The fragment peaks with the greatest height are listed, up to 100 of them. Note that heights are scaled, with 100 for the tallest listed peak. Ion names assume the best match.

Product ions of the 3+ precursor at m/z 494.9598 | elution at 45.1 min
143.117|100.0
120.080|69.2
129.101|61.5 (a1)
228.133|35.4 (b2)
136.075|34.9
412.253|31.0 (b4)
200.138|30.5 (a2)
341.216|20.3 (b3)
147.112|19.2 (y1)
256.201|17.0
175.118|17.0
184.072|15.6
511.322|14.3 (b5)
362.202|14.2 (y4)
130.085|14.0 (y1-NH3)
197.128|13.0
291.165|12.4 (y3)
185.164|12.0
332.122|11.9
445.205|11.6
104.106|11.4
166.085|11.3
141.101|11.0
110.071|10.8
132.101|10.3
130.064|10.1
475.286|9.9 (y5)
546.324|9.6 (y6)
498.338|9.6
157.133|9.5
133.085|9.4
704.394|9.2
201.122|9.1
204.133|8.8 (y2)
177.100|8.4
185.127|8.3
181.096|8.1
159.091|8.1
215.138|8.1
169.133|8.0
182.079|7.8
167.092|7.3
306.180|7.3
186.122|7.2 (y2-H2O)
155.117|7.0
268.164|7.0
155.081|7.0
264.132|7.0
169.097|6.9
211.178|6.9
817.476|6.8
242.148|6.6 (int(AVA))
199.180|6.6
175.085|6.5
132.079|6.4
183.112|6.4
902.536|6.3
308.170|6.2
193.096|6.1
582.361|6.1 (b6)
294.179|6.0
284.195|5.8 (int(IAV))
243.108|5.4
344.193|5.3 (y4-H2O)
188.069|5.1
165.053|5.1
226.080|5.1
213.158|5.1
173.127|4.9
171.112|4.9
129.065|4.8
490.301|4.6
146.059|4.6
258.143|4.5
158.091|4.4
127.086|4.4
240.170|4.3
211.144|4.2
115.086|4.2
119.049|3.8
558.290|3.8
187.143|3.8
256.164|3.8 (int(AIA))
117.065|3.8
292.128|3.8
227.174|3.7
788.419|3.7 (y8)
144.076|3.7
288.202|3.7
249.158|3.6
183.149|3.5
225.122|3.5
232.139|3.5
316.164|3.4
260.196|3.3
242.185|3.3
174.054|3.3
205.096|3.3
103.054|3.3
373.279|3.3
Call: [Carbamidomethyl]-VAIAVAINQAIASGK
How sure: 75%
Neutral mass: 1481.858 Da

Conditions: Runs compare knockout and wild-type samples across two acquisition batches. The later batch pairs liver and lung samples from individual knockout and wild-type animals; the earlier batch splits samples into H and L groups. Digestion of the proteins employed trypsin. The experiment used HCD for fragmentation.